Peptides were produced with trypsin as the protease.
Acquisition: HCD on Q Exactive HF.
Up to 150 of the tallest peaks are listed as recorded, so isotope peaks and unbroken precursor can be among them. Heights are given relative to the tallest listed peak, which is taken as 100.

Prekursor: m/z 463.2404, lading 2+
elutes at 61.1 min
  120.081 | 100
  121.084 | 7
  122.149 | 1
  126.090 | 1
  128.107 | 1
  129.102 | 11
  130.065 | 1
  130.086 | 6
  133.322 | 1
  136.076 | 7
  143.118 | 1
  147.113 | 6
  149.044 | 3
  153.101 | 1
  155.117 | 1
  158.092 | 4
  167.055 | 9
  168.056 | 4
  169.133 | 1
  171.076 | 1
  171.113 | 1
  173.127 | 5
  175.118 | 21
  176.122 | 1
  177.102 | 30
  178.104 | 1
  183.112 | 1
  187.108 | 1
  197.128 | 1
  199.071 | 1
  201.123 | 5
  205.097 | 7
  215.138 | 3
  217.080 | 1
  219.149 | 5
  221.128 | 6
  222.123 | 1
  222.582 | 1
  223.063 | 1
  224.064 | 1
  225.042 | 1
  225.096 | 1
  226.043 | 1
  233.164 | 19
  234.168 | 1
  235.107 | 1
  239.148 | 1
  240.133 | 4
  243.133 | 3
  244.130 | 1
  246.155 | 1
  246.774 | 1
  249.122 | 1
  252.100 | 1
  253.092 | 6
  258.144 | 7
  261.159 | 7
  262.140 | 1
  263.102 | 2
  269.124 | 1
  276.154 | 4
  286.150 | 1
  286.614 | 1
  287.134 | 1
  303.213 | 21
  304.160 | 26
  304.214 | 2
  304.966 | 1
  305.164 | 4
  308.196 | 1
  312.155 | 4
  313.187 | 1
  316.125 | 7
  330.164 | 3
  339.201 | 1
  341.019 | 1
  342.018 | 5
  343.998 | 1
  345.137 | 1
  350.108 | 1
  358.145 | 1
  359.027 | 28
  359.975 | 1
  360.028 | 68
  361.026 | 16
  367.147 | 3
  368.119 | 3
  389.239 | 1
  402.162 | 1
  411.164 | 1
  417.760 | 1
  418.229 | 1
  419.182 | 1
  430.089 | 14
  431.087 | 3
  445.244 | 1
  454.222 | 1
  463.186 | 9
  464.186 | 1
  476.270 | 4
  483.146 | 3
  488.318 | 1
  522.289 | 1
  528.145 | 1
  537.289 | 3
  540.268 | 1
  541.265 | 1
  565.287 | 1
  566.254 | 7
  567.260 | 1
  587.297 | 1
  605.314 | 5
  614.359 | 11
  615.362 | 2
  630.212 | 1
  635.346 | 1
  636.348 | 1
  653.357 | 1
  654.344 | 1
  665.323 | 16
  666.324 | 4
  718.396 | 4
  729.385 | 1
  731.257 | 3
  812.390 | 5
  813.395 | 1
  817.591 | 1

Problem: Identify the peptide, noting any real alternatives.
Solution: {"LFVFDER": 0.99}

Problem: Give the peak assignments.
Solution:
120.081: immonium F
304.160: y2
175.118: y1
233.164: a2
665.323: y5
566.254: y4
261.159: b2
121.084: immonium F 13C
812.390: y6
666.324: y5 13C
158.092: y1-NH3
305.164: y2 13C
287.134: y2-NH3
234.168: a2 13C
567.260: y4 13C
402.162: y3-NH3
813.395: y6 13C
176.122: y1 13C
286.150: y2-H2O

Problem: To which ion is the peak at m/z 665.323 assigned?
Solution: m/z: 665.323 | Ion: y5 | Description: the last 5 residues (VFDER), charge 1+

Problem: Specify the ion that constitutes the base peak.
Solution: m/z 120.081 is labelled immonium F, which refers to the immonium ion of phenylalanine.

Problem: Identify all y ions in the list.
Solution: y1, y2, y4, y5 and y6.